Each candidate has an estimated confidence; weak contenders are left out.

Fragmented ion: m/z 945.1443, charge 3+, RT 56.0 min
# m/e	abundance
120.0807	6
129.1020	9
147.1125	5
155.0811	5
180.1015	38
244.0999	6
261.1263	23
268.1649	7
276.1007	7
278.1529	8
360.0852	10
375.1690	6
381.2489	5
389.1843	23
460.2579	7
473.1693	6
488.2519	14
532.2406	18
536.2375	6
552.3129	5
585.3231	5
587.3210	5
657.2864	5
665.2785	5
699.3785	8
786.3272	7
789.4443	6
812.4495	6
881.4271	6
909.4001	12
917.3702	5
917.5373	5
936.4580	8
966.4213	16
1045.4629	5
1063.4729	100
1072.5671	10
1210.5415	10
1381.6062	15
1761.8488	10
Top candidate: IM[+15.9949]QVVDEKLPGLLGNFPGPFEEEMK
Certainty: 99%
Modifications: oxidation on M2
Molecular formula: C128H201N29O39S2
Cleavages seen: 14 of 24
Organism: Homo sapiens
Measured neutral mass: 2832.411 Da
Order not fixed by the main ion series: I1-M2, D6-L9, P10-L13, G14-N15, P19-F20
Assigned peaks:
147.1125: y1
278.1529: y2
536.2375: y4
665.2785: y5
909.4001: y7
966.4213: y8
1063.4729: y9
532.2406: y9++
1210.5415: y10
1381.6062: y12
1761.8488: y16
881.4271: y16++
261.1263: b2
389.1843: b3
488.2519: b4
587.3210: b5
1072.5671: b9
129.1020: y1-H2O
1045.4629: y9-H2O
460.2579: a4
155.0811: int(PG)
268.1649: int(LPG)
276.1007: int(M[+15.9949]Q)
375.1690: int(M[+15.9949]QV)
381.2489: int(LPGL)
552.3129: int(PGLLGN)
657.2864: int(PGPFEE)
120.0807: Imm-F

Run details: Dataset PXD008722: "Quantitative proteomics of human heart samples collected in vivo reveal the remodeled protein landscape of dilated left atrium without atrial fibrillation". Species sampled: Homo sapiens. Digestion of the proteins employed trypsin. These are HCD spectra acquired on Q Exactive.